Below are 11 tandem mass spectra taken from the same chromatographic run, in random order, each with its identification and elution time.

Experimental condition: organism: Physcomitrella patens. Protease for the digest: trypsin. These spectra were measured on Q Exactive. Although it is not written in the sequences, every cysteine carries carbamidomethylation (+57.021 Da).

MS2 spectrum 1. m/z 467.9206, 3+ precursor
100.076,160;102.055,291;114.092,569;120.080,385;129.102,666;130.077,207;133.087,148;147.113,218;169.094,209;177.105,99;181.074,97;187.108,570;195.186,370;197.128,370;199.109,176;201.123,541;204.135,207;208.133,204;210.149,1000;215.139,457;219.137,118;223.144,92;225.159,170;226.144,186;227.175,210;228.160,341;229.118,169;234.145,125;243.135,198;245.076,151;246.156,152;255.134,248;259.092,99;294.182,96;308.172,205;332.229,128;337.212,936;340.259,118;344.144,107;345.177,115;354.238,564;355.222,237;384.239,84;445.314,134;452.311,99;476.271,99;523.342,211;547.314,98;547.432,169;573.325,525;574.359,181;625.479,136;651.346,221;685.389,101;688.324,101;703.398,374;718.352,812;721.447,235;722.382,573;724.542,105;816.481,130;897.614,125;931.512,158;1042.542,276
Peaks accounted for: 147.113 is y1 +K | 204.135 is y2 +G | 332.229 is y3 +K | 445.314 is y4 +L | 574.359 is y5 +E | 703.398 is y6 +E | 816.481 is y7 +I | 931.512 is y8 +D | 243.135 is b2 +EL | 129.102 is y1-H2O | 187.108 is y2-NH3 | 685.389 is y6-H2O | 1042.542 is y9-H2O | 102.055 is a1 | 215.139 is a2 | 344.144 is int(VED)
Call: ELVEDIEELKGK - high, 99%
Elution time: 37.8 minutes

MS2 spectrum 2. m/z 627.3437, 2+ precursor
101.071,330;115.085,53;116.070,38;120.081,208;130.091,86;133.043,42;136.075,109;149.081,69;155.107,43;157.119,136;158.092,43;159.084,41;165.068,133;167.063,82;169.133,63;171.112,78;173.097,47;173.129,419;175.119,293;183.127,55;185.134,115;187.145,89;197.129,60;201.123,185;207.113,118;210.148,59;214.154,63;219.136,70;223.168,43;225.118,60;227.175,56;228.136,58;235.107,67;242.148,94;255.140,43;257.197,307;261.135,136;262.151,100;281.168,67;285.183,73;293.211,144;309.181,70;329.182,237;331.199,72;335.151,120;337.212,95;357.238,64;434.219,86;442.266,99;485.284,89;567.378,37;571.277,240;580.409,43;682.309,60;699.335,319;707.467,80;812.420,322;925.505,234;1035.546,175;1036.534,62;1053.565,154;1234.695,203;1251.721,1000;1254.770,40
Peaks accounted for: 175.119 is y1 +R | 335.151 is y2 +C | 434.219 is y3 +V | 571.277 is y4 +H | 699.335 is y5 +Q | 812.420 is y6 +L | 925.505 is y7 +L | 1053.565 is y8 +Q | 201.123 is b2 +SL | 329.182 is b3 +Q | 442.266 is b4 +L | 158.092 is y1-NH3 | 682.309 is y5-NH3 | 1036.534 is y8-NH3 | 173.129 is a2 | 101.071 is Q immonium | 133.043 is C(cam) immonium
Call: SLQLLQHVCR - high, 99%
Elution time: 35.9 minutes

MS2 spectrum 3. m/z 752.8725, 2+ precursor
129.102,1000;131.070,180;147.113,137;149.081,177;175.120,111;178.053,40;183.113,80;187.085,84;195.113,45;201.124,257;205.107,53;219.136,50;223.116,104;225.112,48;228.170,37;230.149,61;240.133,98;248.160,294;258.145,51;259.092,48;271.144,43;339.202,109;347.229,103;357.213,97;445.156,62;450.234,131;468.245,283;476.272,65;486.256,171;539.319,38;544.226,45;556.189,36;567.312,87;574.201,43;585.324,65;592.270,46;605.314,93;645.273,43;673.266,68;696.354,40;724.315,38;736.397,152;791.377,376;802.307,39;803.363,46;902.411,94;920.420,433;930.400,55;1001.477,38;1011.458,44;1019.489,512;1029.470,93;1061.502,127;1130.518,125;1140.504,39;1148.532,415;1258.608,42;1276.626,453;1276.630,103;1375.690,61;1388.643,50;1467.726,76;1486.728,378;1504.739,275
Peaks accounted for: 147.113 is y1 +K | 248.160 is y2 +T | 347.229 is y3 +V | 476.272 is y4 +E | 605.314 is y5 +E | 791.377 is y7 +GE | 920.420 is y8 +E | 1019.489 is y9 +V | 1148.532 is y10 +E | 1276.626 is y11 +K | 1375.690 is y12 +V | 357.213 is b3 +EVK | 486.256 is b4 +E | 585.324 is b5 +V | 1029.470 is b9 | 129.102 is y1-H2O | 230.149 is y2-H2O | 902.411 is y8-H2O | 1001.477 is y9-H2O | 1130.518 is y10-H2O | 1258.608 is y11-H2O | 339.202 is b3-H2O | 468.245 is b4-H2O | 567.312 is b5-H2O | 696.354 is b6-H2O | 1011.458 is b9-H2O | 1140.504 is b10-H2O | 201.124 is a2 | 1504.739 is prec | 228.170 is int(VK) | 240.133 is int(KE-H2O) | 258.145 is int(KE) | 259.092 is int(EE) | 445.156 is int(EGEE)
Call: EVKEVEGEEEVTK - high, 99%
Elution time: 26.9 minutes

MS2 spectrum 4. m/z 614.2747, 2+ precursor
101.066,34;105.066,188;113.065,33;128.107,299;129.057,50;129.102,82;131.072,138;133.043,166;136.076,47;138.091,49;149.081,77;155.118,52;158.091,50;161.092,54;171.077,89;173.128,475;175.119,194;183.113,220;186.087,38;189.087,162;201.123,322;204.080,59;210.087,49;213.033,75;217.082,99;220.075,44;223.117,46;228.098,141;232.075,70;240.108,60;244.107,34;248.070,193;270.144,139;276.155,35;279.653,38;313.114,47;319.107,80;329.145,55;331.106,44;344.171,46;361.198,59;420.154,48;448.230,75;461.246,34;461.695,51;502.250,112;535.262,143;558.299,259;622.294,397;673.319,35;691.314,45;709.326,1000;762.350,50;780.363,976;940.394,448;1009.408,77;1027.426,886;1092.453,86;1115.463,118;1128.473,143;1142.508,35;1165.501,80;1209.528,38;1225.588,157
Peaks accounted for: 175.119 is y1 +R | 361.198 is y2 +W | 448.230 is y3 +S | 535.262 is y4 +S | 622.294 is y5 +S | 709.326 is y6 +S | 780.363 is y7 +A | 940.394 is y8 +C | 1027.426 is y9 +S | 1128.473 is y10 +T | 201.123 is b2 +VT | 158.091 is y1-NH3 | 344.171 is y2-NH3 | 691.314 is y6-H2O | 762.350 is y7-H2O | 461.695 is y8-H2O²⁺ | 1009.408 is y9-H2O | 183.113 is b2-H2O | 270.144 is b3-H2O | 173.128 is a2 | 161.092 is int(TS-CO) | 171.077 is int(TS-H2O) | 189.087 is int(TS) | 204.080 is int(CA-CO) | 220.075 is int(SC-CO) | 232.075 is int(CA) | 248.070 is int(SC) | 319.107 is int(SCA) | 420.154 is int(TSCA) | 133.043 is C(cam) immonium
Call: VTSCASSSSWR - high, 99%
Elution time: 26.9 minutes

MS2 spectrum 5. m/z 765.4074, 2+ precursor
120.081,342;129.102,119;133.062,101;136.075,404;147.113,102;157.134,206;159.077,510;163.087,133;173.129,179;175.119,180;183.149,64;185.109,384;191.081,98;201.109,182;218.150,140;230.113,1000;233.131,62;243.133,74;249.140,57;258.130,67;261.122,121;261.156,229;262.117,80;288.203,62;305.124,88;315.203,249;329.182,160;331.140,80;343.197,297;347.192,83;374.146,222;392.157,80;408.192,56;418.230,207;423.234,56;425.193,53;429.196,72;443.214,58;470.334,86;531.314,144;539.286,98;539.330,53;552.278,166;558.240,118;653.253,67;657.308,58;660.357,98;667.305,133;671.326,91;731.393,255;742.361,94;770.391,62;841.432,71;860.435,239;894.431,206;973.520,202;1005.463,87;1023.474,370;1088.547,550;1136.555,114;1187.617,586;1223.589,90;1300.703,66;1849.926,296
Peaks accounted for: 147.113 is y1 +K | 218.150 is y2 +A | 347.192 is y3 +E | 418.230 is y4 +A | 531.314 is y5 +L | 660.357 is y6 +E | 731.393 is y7 +A | 860.435 is y8 +E | 973.520 is y9 +L | 1088.547 is y10 +D | 1187.617 is y11 +V | 1300.703 is y12 +I | 159.077 is b2 +SA | 230.113 is b3 +A | 343.197 is b4 +I | 129.102 is y1-H2O | 329.182 is y3-H2O | 539.286 is b6-H2O | 315.203 is a4 | 243.133 is int(LE) | 429.196 is int(DLEA) | 443.214 is int(LEAE)
Call: SAAIVDLEAELAEAK - high, 99%
Elution time: 43.0 minutes

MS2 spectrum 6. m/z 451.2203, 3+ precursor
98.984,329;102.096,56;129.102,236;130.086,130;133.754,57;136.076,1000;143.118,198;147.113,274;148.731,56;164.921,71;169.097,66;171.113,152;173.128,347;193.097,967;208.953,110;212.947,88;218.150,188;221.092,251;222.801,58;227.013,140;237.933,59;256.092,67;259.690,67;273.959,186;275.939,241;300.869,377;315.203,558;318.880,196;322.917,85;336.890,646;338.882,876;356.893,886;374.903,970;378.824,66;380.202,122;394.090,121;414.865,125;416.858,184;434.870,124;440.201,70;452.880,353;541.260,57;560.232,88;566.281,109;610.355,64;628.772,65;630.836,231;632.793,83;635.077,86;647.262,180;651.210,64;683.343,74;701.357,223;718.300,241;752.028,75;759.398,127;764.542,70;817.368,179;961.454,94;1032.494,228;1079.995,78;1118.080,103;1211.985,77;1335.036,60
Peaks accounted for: 147.113 is y1 +K | 218.150 is y2 +A | 315.203 is y3 +P | 759.398 is y7 | 380.202 is y7²⁺ | 961.454 is y9 +SD | 1032.494 is y10 +A | 566.281 is y11²⁺ +V | 221.092 is b2 +GY | 129.102 is y1-H2O | 130.086 is y1-NH3 | 193.097 is a2 | 136.076 is Y immonium
Call: GYVASDSKNDPAK - high, 99%
Elution time: 24.0 minutes

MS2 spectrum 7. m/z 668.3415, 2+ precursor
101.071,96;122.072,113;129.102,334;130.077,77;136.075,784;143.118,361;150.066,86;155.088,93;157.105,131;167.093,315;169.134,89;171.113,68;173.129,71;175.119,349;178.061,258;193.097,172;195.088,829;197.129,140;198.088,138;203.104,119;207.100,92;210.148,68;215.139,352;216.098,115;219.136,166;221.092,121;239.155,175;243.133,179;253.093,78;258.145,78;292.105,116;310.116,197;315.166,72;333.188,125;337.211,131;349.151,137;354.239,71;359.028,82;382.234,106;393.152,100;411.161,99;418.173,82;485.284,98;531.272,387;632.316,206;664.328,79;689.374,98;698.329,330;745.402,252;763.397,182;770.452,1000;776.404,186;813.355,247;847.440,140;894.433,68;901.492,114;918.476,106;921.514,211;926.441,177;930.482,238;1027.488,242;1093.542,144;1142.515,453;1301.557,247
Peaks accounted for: 175.119 is y1 +R | 531.272 is y4 +PMQ | 632.316 is y5 +T | 745.402 is y6 +L | 930.482 is y8 +GQ | 1093.542 is y9 +Y | 243.133 is b2 +EL | 215.139 is a2 | 349.151 is int(YGQ) | 101.071 is Q immonium | 136.075 is Y immonium
Call: ELYGQLTPMQR - high, 99%
Elution time: 35.3 minutes

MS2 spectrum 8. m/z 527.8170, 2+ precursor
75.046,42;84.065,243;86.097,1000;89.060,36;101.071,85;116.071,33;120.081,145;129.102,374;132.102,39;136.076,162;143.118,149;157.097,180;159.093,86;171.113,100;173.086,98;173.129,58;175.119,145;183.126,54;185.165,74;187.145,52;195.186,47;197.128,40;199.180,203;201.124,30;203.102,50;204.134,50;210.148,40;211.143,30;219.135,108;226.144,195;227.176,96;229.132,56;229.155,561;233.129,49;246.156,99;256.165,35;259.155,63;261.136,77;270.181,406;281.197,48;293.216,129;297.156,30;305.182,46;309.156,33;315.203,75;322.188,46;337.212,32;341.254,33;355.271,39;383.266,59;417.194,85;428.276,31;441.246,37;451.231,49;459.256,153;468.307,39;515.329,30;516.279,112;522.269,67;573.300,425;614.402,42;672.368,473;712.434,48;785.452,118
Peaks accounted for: 204.134 is y2 +GK | 305.182 is y3 +T | 459.256 is y5 +PG | 516.279 is y6 +G | 573.300 is y7 +G | 672.368 is y8 +V | 785.452 is y9 +I | 157.097 is b2 +GV | 270.181 is b3 +L | 383.266 is b4 +I | 441.246 is y5-H2O | 129.102 is a2 | 355.271 is a4 | 199.180 is int(LI-CO) | 227.176 is int(LI) | 86.097 is L/I immonium
Call: GVLIVGGPGTGK - high, 99%
Elution time: 34.0 minutes

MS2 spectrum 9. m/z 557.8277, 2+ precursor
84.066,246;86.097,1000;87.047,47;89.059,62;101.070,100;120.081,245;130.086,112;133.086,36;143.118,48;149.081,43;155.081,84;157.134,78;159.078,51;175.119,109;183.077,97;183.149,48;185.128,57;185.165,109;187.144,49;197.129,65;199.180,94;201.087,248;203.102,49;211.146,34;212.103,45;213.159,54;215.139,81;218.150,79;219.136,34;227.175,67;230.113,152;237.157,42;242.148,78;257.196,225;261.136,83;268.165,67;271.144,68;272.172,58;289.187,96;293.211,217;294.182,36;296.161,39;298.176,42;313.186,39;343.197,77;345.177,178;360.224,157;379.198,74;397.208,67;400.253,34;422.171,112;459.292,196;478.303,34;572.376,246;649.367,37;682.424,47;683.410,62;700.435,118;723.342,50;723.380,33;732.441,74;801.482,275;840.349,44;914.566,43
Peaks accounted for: 218.150 is y2 +AK | 289.187 is y3 +A | 360.224 is y4 +A | 459.292 is y5 +V | 572.376 is y6 +I | 700.435 is y7 +Q | 801.482 is y8 +T | 914.566 is y9 +I | 201.087 is b2 +EA | 130.086 is y1-NH3 | 343.197 is y4-NH3 | 683.410 is y7-NH3 | 183.077 is b2-H2O | 296.161 is b3-H2O | 397.208 is b4-H2O | 157.134 is int(AI-CO) | 185.128 is int(AI) | 185.165 is int(IV-CO) | 187.144 is int(IT-CO) | 197.129 is int(IT-H2O) | 212.103 is int(TQ-H2O) | 213.159 is int(IV) | 215.139 is int(IT) | 230.113 is int(TQ) | 242.148 is int(QI) | 313.186 is int(VAAA) | 86.097 is L/I immonium | 101.070 is Q immonium
Call: EAITQIVAAAK - high, 99%
Elution time: 36.9 minutes

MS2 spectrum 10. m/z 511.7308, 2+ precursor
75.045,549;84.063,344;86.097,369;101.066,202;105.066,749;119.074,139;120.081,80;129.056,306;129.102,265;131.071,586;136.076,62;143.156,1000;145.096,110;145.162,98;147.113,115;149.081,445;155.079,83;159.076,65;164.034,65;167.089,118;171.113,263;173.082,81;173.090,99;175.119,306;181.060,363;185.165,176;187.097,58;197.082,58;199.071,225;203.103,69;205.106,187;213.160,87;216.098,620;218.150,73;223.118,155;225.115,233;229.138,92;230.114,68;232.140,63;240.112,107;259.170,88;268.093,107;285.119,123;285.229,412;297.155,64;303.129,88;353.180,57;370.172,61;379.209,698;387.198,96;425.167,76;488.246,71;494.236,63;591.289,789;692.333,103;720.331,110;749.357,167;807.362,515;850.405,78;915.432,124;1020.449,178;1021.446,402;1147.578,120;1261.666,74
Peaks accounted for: 175.119 is y1 +R | 232.140 is y2 +G | 379.209 is y3 +F | 494.236 is y4 +D | 591.289 is y5 +P | 720.331 is y6 +E | 807.362 is y7 +S | 216.098 is b2 +SQ | 303.129 is b3 +S | 199.071 is b2-NH3 | 285.119 is b3-H2O | 120.081 is F immonium
Call: SQSEPDFGR - high, 99%
Elution time: 27.2 minutes

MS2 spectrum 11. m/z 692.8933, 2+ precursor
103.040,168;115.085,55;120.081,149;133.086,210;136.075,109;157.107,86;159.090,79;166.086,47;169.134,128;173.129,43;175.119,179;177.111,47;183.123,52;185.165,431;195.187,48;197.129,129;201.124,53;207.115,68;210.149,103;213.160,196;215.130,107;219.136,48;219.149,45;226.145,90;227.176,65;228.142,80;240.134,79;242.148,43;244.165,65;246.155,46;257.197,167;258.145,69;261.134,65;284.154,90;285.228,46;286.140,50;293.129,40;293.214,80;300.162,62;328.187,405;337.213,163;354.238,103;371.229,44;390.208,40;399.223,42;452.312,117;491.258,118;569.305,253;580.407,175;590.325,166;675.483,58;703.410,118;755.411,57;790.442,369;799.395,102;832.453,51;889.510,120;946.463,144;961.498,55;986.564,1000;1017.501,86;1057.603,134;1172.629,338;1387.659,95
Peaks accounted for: 175.119 is y1 +R | 390.208 is y4 +GAS | 491.258 is y5 +T | 590.325 is y6 +V | 703.410 is y7 +I | 790.442 is y8 +S | 889.510 is y9 +V | 986.564 is y10 +P | 1057.603 is y11 +A | 1172.629 is y12 +D | 213.160 is b2 +LV | 328.187 is b3 +D | 399.223 is b4 +A | 157.107 is y1-H2O | 185.165 is a2 | 371.229 is a4 | 169.134 is int(PV-CO) | 173.129 is int(SI-CO) | 197.129 is int(PV) | 201.124 is int(SI) | 240.134 is int(VTG-H2O) | 258.145 is int(VTG) | 286.140 is int(VDA)
Call: LVDAPVSIVTGASR - high, 99%
Elution time: 38.5 minutes